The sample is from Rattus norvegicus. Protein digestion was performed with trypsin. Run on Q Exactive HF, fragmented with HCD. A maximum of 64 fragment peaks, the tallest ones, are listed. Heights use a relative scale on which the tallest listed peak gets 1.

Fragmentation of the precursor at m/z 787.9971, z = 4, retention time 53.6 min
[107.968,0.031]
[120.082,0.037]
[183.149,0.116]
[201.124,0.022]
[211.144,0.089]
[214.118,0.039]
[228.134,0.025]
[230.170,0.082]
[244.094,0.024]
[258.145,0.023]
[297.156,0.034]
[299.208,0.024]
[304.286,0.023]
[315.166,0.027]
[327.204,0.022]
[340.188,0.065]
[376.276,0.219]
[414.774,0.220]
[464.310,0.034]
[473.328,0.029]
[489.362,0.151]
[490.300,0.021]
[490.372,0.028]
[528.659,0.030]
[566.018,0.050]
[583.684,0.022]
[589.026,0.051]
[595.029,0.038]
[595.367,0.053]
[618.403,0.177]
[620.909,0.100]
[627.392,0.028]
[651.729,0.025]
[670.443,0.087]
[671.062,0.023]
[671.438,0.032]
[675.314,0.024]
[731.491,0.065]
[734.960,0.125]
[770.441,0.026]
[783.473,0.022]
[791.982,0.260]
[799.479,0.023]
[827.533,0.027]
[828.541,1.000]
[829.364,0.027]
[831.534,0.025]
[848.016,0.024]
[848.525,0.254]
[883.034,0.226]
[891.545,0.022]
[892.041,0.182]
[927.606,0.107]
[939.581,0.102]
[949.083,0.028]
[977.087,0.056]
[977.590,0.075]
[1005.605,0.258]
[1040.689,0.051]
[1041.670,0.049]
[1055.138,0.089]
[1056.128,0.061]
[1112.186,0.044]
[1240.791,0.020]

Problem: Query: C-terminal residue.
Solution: It is lysine (K).

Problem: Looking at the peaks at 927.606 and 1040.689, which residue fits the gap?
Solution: That is a gap of 113.083, so it matches leucine or isoleucine (L/I) (residue mass 113.084).

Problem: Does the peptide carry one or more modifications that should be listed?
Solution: Yes. Modification list: a TMT 6/10/11-plex tag on the N-terminus, a TMT 6/10/11-plex tag on K2 and a TMT 6/10/11-plex tag on K23.

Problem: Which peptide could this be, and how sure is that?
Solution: [+229.1629]-IK[+229.1629]PTTLQVENISIGGVLVPLELK[+229.1629] (prob. 0.99)

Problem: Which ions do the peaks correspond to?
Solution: internal PL-CO at 183.149 | internal IS at 201.124 | internal PL at 211.144 | internal GGV at 214.118 | internal QV at 228.134 | intact tag at 230.170 | internal EN at 244.094 | internal SIG at 258.145 | internal NIS-H2O at 297.156 | internal NIS at 315.166 | internal IGGV at 327.204 | internal PLE at 340.188 | y1 at 376.276 | y5++ at 414.774 | y6++ at 464.310 | y2 at 489.362 | y3 at 618.403 | b7++ at 620.909 | b8++ at 670.443 | y4 at 731.491 | b9++ at 734.960 | b10-NH3++ at 783.473 | b10++ at 791.982 | y5 at 828.541 | b11++ at 848.525 | b12-H2O++ at 883.034 | b12++ at 892.041 | y6 at 927.606 | b13-H2O++ at 939.581 | b14++ at 977.087 | b14++ iso1 at 977.590 | b15++ at 1005.605 | y7 at 1040.689 | b16++ at 1055.138 | b7 at 1240.791

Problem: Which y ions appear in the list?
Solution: y1, y2, y3, y4, y5, y6 and y7.

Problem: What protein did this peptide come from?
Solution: CB1 cannabinoid receptor-interacting protein 1 (Cnrip1, Q5M7A7), residues 52 to 74 (not unique: other genes encoding it, 1).

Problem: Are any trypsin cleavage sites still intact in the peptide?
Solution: It has none.

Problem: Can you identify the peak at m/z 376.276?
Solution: It is y1 at m/z 376.276: the last residue (K), charge 1+.